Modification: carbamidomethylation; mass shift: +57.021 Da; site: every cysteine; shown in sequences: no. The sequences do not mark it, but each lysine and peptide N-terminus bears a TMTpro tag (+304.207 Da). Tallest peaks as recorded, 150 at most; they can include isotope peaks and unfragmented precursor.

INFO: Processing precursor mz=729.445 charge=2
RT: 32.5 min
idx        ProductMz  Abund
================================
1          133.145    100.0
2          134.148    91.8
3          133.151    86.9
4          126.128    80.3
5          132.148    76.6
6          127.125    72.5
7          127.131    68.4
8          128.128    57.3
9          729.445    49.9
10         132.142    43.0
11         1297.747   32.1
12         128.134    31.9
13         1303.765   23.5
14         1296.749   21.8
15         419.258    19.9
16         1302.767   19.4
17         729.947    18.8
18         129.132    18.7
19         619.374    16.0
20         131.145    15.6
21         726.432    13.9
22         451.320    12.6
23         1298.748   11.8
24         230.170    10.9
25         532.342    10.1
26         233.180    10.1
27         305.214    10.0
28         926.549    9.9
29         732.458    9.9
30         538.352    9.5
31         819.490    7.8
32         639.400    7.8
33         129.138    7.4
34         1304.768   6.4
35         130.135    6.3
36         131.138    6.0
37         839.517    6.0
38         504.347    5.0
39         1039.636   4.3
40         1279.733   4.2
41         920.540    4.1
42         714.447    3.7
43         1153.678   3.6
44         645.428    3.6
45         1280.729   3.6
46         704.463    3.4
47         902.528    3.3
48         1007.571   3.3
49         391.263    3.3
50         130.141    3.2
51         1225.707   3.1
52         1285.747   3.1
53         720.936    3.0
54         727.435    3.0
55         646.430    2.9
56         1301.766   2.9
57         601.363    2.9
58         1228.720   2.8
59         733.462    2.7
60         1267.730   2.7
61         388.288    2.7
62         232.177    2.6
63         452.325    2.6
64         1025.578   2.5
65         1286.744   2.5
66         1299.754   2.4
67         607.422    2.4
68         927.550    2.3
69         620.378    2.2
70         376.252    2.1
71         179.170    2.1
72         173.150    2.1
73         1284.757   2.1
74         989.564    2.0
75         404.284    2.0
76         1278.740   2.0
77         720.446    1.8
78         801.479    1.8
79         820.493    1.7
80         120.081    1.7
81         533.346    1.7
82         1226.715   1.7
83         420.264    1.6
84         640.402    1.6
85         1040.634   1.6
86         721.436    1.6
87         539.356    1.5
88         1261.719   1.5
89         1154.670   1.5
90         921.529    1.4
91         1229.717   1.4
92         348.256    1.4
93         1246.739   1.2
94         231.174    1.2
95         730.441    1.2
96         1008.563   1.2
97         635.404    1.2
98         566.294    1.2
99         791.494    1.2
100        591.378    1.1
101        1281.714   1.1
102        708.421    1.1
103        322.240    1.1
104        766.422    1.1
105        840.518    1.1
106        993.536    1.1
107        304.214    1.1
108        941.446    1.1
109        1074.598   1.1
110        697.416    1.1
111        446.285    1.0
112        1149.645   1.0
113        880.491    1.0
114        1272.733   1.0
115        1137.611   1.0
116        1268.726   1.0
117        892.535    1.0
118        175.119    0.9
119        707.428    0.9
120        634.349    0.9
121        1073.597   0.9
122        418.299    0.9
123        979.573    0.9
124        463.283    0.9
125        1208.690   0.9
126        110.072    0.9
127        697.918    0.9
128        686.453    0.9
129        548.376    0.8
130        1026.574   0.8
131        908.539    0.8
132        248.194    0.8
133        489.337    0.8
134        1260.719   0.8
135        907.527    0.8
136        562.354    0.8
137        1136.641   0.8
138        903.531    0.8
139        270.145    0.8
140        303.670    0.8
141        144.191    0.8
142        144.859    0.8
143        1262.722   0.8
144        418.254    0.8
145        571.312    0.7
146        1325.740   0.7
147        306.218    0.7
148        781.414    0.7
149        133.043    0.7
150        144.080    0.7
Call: NLSLSTSK
Estimated confidence: 99%
Modified residues: only the fixed ones
Bond coverage: 7 of 7
Source protein: Intermembrane lipid transfer protein VPS13C (VPS13C, Q709C8)
Location: 2135-2142
Organism: Homo sapiens
Precursor neutral mass: 1456.875 Da
Peptide ends: one end was not made by the enzyme
Peak identities:
* 126.128 = reporter
* 127.125 = reporter
* 127.131 = reporter
* 128.128 = reporter
* 128.134 = reporter
* 129.132 = reporter
* 129.138 = reporter
* 130.135 = reporter
* 130.141 = reporter
* 131.138 = reporter
* 131.145 = reporter
* 132.142 = reporter
* 132.148 = reporter
* 133.145 = reporter
* 133.151 = reporter
* 134.148 = reporter
* 305.214 = cleaved tag
* 306.218 = cleaved tag iso1
* 391.263 = a(1)
* 419.258 = b(1)
* 420.264 = b(1) iso1
* 451.320 = y(1)
* 452.325 = y(1) iso1
* 504.347 = a(2)
* 532.342 = b(2)
* 533.346 = b(2) iso1
* 538.352 = y(2)
* 539.356 = y(2) iso1
* 591.378 = a(3)
* 601.363 = b(3)-H2O
* 619.374 = b(3)
* 620.378 = b(3) iso1
* 639.400 = y(3)
* 640.402 = y(3) iso1
* 704.463 = a(4)
* 708.421 = y(4)-H2O
* 714.447 = b(4)-H2O
* 720.446 = precursor-H2O++
* 720.936 = precursor-NH3++
* 721.436 = precursor-NH3++ iso1
* 726.432 = y(4)
* 727.435 = y(4) iso1
* 729.445 = precursor++
* 729.947 = precursor++ iso1
* 732.458 = b(4)
* 733.462 = b(4) iso1
* 791.494 = a(5)
* 801.479 = b(5)-H2O
* 819.490 = b(5)
* 820.493 = b(5) iso1
* 839.517 = y(5)
* 840.518 = y(5) iso1
* 902.528 = b(6)-H2O
* 903.531 = b(6)-H2O iso1
* 908.539 = y(6)-H2O
* 920.540 = b(6)
* 926.549 = y(6)
* 927.550 = y(6) iso1
* 979.573 = a(7)
* 989.564 = b(7)-H2O
* 1007.571 = b(7)
* 1039.636 = y(7)
* 1040.634 = y(7) iso1

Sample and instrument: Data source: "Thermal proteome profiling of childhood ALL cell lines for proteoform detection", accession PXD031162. Species of origin: Homo sapiens. Experimental condition: material: cells; health: childhood B cell precursor acute lymphoblastic leukemia; extract: soluble protein after heat treatment; fraction: 56. Proteins were cut into peptides with trypsin. Spectra from Q Exactive HF, fragmentation method HCD.